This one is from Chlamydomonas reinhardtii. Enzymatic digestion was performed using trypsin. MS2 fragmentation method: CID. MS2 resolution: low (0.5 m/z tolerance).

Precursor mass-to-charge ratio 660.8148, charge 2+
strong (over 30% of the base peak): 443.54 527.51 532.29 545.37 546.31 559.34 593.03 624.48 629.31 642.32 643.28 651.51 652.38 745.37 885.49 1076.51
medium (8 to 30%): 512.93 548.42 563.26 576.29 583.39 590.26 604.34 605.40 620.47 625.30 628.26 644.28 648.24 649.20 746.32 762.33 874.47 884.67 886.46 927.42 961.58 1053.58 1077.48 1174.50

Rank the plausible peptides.
1) IMDSEWGQQVK (confidence 0.99)

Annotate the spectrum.
651.51 precursor-18(2+) | 1076.51 y9 | 745.37 y6 | 559.34 y5 | 1077.48 y9 isotope | 576.29 b5 | 961.58 y8 | 746.32 y6 isotope | 1174.50 b10 | 604.34 y10(2+) | 874.47 y7 | 762.33 b6

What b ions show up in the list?
b5, b6 and b10.

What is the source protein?
indole-3-glycerol-phosphate synthase (CHLRE_13g602350v5, A0A2K3D197), residues 280 to 290.

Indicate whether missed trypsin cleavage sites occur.
No.

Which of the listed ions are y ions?
y5, y6, y7, y8, y9 and y10.